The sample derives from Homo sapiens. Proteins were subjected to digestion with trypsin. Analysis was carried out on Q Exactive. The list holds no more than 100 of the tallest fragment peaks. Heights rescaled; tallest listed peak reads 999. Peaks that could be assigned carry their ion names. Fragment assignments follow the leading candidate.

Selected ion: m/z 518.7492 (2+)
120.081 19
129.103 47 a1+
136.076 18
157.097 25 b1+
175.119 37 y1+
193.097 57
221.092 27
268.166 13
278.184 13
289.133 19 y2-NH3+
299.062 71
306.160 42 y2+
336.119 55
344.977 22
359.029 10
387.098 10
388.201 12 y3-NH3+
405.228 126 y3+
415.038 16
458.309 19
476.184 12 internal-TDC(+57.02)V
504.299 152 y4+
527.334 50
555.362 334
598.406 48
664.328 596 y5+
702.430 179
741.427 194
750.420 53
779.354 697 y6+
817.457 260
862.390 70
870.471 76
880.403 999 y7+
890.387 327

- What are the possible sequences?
  (+43.01)-LTDC(+57.02)VVMR
P(correct): 0.90

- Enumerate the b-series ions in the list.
  b1.

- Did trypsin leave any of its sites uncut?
  Missed sites: 0.

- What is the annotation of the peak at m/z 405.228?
  The ion y3+ gives the peak at m/z 405.228; it corresponds to the last 3 residues (VMR), charge 1+.